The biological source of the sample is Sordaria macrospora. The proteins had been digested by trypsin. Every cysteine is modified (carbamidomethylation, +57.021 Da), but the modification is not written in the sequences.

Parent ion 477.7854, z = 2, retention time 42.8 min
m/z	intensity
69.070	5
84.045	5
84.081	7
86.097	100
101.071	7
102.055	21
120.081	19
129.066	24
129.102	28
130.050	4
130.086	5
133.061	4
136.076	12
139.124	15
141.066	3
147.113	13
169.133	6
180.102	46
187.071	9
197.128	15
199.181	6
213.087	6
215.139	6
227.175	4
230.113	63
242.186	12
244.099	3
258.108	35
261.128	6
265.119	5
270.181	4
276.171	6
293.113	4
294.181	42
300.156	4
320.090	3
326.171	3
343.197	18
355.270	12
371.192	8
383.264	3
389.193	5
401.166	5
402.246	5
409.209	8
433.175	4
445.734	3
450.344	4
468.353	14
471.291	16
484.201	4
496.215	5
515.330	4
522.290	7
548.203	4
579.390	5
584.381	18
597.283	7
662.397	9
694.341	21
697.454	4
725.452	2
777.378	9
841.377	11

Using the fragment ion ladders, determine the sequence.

The precursor at m/z 477.7854, charge 2+, has a neutral mass of 953.556 Da.

Stepping through the y ions from the C-terminus, beginning from water plus a proton (19.018):
y1 133.061: +114.043 = N
y2 230.113: +97.052 = P
y3 343.197: +113.084 = L/I
y4 471.291: +128.094 = K
y5 584.381: +113.090 = L/I
y6 697.454: +113.073 = L/I
End of the y ladder to MH+: 257.11 = possibly A + W, or E + Q

Starting from a proton (1.007), the b series reads from the N-terminus:
b ion 129.066: +128.059 = possibly Q, or A + G
b ion 258.108: +129.042 = E
b ion 371.192: +113.084 = L/I
b ion 725.452: +354.260 = an unassigned stretch
From the last b ion to the whole peptide (MH+, less water): 211.10 = possibly N + P

The steps fix [gap 128.059]ELLKLPN, where a mass stands for residues that they leave open. L is written for L/I.

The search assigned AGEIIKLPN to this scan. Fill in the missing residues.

128.059 Da is AG, whose residues add up to 128.059.
Peptide mass: 953.555 Da (calculated).

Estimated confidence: 0.99
Labelled peaks:
  86.097 imm. L/I
  230.113 y2
  258.108 b3
  129.066 b2
  102.055 imm. E
  584.381 y5
  343.197 y3
  471.291 y4
  468.353 int(IIKL)
  355.270 int(IIK)
  371.192 b4
  101.071 a2
  84.081 imm. K-NH3
  213.087 y2-NH3
  84.045 imm. E-H2O
  133.061 y1
  300.156 int(GEI)
  697.454 y6
  326.171 y3-NH3
  725.452 b7